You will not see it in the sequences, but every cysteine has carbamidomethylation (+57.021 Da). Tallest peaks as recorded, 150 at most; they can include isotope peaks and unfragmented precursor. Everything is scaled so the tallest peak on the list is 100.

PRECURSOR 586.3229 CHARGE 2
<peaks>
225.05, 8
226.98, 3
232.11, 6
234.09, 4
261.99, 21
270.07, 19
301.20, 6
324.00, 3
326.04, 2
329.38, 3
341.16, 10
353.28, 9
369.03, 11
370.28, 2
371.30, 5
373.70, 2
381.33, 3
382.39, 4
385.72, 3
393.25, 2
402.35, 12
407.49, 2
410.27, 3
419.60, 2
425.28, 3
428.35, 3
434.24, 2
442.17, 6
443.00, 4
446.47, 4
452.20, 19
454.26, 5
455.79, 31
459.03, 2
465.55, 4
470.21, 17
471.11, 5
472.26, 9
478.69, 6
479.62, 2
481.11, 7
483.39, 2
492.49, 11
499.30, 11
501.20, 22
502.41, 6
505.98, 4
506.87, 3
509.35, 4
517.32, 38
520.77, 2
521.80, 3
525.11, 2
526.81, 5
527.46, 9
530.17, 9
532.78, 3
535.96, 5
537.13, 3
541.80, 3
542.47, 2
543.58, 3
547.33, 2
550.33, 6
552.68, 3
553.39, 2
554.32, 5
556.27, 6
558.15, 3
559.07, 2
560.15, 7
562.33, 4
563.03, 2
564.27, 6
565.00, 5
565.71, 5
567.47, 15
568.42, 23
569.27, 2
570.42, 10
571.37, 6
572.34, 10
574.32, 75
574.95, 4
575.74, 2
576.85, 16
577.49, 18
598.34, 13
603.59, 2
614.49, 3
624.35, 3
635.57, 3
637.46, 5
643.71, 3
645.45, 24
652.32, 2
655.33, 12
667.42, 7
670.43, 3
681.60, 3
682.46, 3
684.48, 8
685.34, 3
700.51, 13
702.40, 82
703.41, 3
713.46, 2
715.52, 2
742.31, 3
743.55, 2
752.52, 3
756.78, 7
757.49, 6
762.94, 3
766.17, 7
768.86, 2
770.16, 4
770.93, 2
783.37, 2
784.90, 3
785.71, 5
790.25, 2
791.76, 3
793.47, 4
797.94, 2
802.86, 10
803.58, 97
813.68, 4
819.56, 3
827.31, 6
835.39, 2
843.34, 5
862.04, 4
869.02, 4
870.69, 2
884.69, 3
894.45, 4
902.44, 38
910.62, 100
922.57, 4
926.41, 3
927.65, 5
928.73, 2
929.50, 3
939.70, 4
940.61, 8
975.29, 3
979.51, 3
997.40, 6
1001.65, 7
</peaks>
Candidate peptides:
1. VAVVTGAGN[+0.9840]GLGR	99%
Mods: deamidation on N9
Theoretical neutral mass: 1170.6357 Da
Share of listed intensity explained: 44%
Neutral mass: 1170.631 Da
Fragment matches: 232.11 y2 | 270.07 b3 | 341.16 a4 | 369.03 b4 | 402.35 y4 | 452.20 b5-H2O | 470.21 b5 | 471.11 b5 isotope | 499.30 y5-H2O or a6 | 501.20 y11^2 | 509.35 b6-H2O | 517.32 y5 | 527.46 b6 | 574.32 y6 | 577.49 parent-H2O^2 | 598.34 b7 | 645.45 y7 | 655.33 b8 | 702.40 y8 | 703.41 y8 isotope | 803.58 y9 | 902.44 y10 | 940.61 b11 | 979.51 b12-H2O

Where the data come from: Sample details: organism: Thraustochytrium sp; strain: ATCC 26185; material: cells; treatment: NaCl 0 g/L. Enzyme used for proteolysis: trypsin. The peptide ions were fragmented by CID. Expect fragment mass errors of up to 0.5 m/z.